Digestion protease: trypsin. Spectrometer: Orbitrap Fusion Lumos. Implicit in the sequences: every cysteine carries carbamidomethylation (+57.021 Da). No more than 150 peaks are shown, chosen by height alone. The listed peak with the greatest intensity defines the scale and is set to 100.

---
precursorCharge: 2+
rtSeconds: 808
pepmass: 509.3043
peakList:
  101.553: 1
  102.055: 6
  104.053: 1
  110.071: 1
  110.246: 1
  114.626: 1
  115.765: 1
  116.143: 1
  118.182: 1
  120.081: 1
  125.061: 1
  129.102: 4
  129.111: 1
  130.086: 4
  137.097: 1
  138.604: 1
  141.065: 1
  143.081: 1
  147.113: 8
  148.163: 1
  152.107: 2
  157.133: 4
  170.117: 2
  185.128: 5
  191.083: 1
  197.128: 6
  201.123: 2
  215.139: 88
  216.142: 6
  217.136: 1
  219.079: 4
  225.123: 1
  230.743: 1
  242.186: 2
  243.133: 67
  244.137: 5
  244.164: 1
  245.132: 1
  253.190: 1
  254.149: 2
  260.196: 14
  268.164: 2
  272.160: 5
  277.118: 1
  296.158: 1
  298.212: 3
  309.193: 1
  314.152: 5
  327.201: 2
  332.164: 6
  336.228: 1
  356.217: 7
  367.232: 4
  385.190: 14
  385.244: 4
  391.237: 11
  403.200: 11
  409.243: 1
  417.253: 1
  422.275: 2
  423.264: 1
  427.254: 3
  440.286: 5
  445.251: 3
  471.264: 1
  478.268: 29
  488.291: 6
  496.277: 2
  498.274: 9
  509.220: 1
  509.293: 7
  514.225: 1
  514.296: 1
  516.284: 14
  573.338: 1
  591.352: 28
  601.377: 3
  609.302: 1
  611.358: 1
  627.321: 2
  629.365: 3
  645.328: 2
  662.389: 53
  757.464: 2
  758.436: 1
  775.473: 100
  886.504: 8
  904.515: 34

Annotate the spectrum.
ion	m/z
imm. E	102.055
imm. M	104.053
y1-H2O	129.102
y1-NH3	130.086
y1	147.113
LA-CO internal	157.133
LA internal	185.128
SM-CO internal	191.083
LS internal	201.123
a2	215.139
a2 isotope	216.142
MI-CO internal	217.136
SM internal	219.079
b2-H2O	225.123
y2-H2O	242.186
b2	243.133
b2 isotope	244.137
MI internal	245.132
ALS-H2O internal	254.149
y2	260.196
ALS internal	272.160
LAL internal	298.212
LSM-H2O internal	314.152
LSM internal	332.164
b3	356.217
LALS internal	385.244
y3	391.237
ALSM internal	403.200
b4-H2O	409.243
b4	427.254
y4	478.268
y5-H2O	573.338
y5	591.352
y6	662.389
y7-H2O	757.464
y7	775.473
y8-H2O	886.504
y8	904.515

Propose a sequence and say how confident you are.
  LELALSMIK | firm, 99%